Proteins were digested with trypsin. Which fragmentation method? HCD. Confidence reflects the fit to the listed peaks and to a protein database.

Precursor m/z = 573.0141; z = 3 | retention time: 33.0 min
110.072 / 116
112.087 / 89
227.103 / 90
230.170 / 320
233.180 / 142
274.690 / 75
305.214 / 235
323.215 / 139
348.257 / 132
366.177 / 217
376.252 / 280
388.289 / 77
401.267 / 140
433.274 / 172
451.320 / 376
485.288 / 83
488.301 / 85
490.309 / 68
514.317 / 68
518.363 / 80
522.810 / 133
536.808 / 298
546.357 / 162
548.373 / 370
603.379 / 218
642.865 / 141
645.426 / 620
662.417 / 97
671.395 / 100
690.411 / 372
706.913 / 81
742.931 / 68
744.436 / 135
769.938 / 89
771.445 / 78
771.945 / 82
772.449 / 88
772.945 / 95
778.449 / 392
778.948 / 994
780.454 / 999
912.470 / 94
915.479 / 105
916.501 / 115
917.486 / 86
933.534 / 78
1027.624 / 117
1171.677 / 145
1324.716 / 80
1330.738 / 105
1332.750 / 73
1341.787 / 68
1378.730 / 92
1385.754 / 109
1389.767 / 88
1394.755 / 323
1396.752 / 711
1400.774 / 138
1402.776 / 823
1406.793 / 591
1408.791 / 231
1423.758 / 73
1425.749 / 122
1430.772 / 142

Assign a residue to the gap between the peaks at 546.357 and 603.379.
Taking the difference yields 57.022, in agreement with glycine (G), residue mass 57.021.

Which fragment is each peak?
immonium R-NH3 at 112.087, y2++ at 274.690, whole tag at 305.214, y3++ at 323.215, a1 at 348.257, b1 at 376.252, y4++ at 401.267, b2 at 433.274, y1 at 451.320, y6++ at 514.317, a3 at 518.363, b8++ at 536.808, b3 at 546.357, y2 at 548.373, b4 at 603.379, y3 at 645.426, a5 at 662.417, y10++ at 671.395, b5 at 690.411, b7 at 916.501, y6 at 1027.624, y8 at 1171.677, y10 at 1341.787

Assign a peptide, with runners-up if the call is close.
1. (tmtpro)-AGLGSPERPPK(tmtpro) (99%)